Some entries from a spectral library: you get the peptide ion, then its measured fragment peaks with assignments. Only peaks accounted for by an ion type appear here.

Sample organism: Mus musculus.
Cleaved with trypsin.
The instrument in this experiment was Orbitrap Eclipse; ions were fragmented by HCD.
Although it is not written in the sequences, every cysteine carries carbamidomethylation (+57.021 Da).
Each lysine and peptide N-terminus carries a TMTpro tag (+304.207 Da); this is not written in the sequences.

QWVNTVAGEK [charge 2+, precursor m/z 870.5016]
305.215 23 tag ion
405.279 26 a1
433.273 100 b1
451.320 59 y1
562.349 9 y2-H2O
591.358 32 a2
619.353 68 b2
637.385 53 y3
690.426 17 a3
708.421 60 y4
718.420 63 b3
807.489 20 y5
832.462 29 b4
861.987 16 precursor-NH3^2
905.516 11 a5
908.538 18 y6
933.511 25 b5
1004.581 10 a6
1014.568 16 b6-H2O
1022.581 32 y7
1032.580 34 b6
1103.618 29 b7
1121.650 24 y8
1289.681 12 b9
1307.727 16 y9
Match confidence: 99%

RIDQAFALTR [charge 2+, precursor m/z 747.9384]
120.081 4 immonium F
158.092 4 y1-NH3
175.119 30 y1
259.140 5 y2-NH3
305.214 5 tag ion
436.251 4 b5-NH3^2
444.764 4 b5^2
460.288 3 y4
461.315 6 b1
518.299 10 b6^2
553.817 18 b7^2
610.359 10 b8^2
660.883 5 b9^2
661.366 3 y6-NH3
672.400 5 b3-NH3
689.426 31 b3
738.934 14 precursor-H2O^2
739.426 100 precursor-NH3^2
788.441 3 y7-H2O
789.425 3 y7-NH3
806.451 38 y7
871.494 4 b5-NH3
904.452 3 y8-NH3
921.478 5 y8
1007.594 4 a6
1018.563 3 b6-NH3
1034.561 11 y9
1035.589 3 b6
1078.631 4 a7
1089.597 3 b7-NH3
1106.627 6 b7
1191.715 5 a8
1219.709 5 b8
Match confidence: 99%

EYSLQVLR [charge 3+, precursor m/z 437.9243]
136.076 46 immonium Y
158.092 12 y1-NH3
175.119 52 y1
185.165 6 internal VL-CO
200.139 12 internal QV-CO
213.160 4 internal VL
228.134 6 internal QV
242.150 9 internal LQ
271.176 20 y2-NH3
288.203 27 y2
305.215 35 tag ion
341.219 4 internal LQV
370.245 4 y3-NH3
387.271 49 y3
406.262 20 a1
434.257 100 b1
497.319 9 y4-H2O
498.303 32 y4-NH3
515.330 80 y4
569.325 14 a2
597.320 54 b2
628.414 22 y5
656.357 17 a3
666.341 51 b3-H2O
684.352 49 b3
715.446 9 y6
797.437 6 b4
Match confidence: 99%

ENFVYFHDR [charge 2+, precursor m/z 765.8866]
110.071 30 immonium H
120.081 11 immonium F
136.076 9 immonium Y
158.092 8 y1-NH3
175.119 100 y1
253.093 27 internal HD
262.118 7 internal NF
285.134 29 internal FH
290.146 13 y2
305.214 13 tag ion
361.187 9 internal NFV
400.162 6 internal FHD
406.262 7 a1
410.178 28 y3-NH3
427.204 18 y3
434.257 19 b1
548.299 17 b2
557.246 10 y4-NH3
563.224 9 internal YFHD
574.272 8 y4
667.372 14 a3
695.368 37 b3
720.308 17 y5-NH3
737.336 20 y5
757.373 20 precursor-NH3^2
794.435 44 b4
836.403 8 y6
929.502 8 a5
957.498 35 b5
983.471 16 y7
1080.488 18 y8-NH3
1097.514 47 y8
1104.566 20 b6
Match confidence: 99%

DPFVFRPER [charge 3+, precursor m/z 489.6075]
112.087 2 immonium R-NH3
120.081 10 immonium F
158.093 1 y1-NH3
175.119 15 y1
217.134 11 internal PF-CO
219.149 2 internal FV-CO
227.103 2 internal PE
245.129 9 internal PF
247.144 1 internal FV
305.215 2 tag ion
344.197 3 internal PFV
352.696 1 y5^2
383.204 2 y3-H2O
384.188 5 y3-NH3
401.215 10 y3
402.230 2 y6^2
420.242 30 b1
475.764 2 y7^2
515.288 1 y8-H2O^2
515.778 5 y8-NH3^2
517.295 7 b2
524.291 100 y8^2
540.290 3 y4-NH3
636.368 2 a3
647.363 3 internal PFVFR
664.363 7 b3
687.358 14 y5-NH3
704.385 2 y5
763.432 1 b4
786.426 11 y6-NH3
803.453 2 y6
933.494 7 y7-NH3
950.520 1 y7
1030.547 6 y8-NH3
1047.573 2 y8
Match confidence: 99%

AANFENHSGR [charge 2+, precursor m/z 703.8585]
110.071 49 immonium H
175.119 37 y1
232.141 25 y2
319.172 47 y3
376.251 65 b1
447.290 31 b2
456.230 43 y4
544.775 29 b7^2
553.247 40 y5-NH3
561.329 29 b3
570.274 100 y5
694.852 29 precursor-H2O^2
695.344 64 precursor-NH3^2
708.400 26 b4
829.356 23 y7-NH3
837.442 36 b5
846.384 25 y7
951.487 50 b6
960.428 28 y8
1031.460 81 y9
Match confidence: 99%